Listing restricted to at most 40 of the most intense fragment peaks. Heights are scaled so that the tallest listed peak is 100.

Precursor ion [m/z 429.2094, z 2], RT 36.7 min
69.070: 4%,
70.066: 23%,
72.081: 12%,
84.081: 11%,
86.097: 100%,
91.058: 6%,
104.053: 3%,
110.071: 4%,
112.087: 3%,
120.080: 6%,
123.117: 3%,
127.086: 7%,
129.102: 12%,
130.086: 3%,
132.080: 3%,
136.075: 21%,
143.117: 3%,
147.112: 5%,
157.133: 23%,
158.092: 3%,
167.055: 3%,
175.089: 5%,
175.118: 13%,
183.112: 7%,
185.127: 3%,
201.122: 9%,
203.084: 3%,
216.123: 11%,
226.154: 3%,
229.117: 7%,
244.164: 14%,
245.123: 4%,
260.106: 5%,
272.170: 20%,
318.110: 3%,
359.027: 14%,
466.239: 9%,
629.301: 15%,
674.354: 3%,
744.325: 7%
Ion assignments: y1 +R (175.118), y4 +GFS (466.239), y5 +Y (629.301), y6 +D (744.325), b2 +ID (229.117), y1-NH3 (158.092), y2-NH3 (245.123), a2 (201.122), imm L/I (86.097), imm R-NH3 (112.087), imm F (120.080), imm Y (136.075)
Possible peptides:
#1 IDYGFSR (secure)
Modifications: none; Molecular formula: C39H56N10O12; Theoretical neutral mass: 856.4079 Da; Precursor mass error: -4.3 ppm; Explained intensity: 47%; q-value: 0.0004; Species: Nitrospira moscoviensis

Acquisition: Species: Nitrospira moscoviensis. The peptides come from proteins digested with trypsin. The mass spectrometer was Q Exactive.